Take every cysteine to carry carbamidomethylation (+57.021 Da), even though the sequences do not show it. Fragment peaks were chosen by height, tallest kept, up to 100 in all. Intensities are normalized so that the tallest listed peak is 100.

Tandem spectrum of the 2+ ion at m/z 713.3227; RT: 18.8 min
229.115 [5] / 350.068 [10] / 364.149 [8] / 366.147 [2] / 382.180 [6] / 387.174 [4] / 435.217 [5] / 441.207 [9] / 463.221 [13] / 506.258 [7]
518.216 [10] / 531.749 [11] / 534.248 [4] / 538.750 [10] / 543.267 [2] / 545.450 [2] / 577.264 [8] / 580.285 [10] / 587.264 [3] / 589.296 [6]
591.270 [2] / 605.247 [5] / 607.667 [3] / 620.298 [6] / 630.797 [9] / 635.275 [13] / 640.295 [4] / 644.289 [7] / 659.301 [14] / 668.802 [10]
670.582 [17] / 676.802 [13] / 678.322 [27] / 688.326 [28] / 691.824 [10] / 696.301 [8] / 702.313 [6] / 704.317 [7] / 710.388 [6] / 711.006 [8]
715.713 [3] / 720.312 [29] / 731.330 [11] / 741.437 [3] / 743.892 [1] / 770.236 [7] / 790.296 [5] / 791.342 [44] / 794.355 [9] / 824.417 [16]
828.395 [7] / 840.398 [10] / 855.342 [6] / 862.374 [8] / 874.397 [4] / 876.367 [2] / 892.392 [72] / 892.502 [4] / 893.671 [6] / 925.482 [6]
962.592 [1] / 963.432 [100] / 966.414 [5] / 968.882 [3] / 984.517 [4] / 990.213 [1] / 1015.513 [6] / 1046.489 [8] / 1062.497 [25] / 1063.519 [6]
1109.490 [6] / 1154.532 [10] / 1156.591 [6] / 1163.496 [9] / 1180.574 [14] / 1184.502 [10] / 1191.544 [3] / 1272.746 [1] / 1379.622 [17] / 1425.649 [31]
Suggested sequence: AYEVATASDDDLR
Certainty: 99%
Modified residues: none
Precursor error: -7.8 ppm
Source protein: N-acetyltransferase domain-containing protein (PDIGIT_LOCUS4919, A0A9W4UBH5)
Location: 2-14
Protein's organism: Periconia digitata
Measured neutral mass: 1424.631 Da
Fragment matches:
mz,ion
229.12,int EV
364.15,b3
387.17,y7-H2O 2+
435.22,a4
463.22,b4
506.26,a5
531.75,y10 2+
534.25,b5
587.26,y11-H2O 2+
668.80,y12-H2O 2+
688.33,b7-H2O
702.31,y6-H2O
704.32,precursor-H2O 2+
720.31,y6
791.34,y7
874.40,y8-H2O
892.39,y8
963.43,y9
1062.50,y10
1191.54,y11

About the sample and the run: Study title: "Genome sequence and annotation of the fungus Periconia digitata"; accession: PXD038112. The biological source of the sample is Periconia digitata. Experimental condition: strain: Y3 (CNCM I-4278); material: mycelium. Protease: trypsin. Source instrument: timsTOF Pro.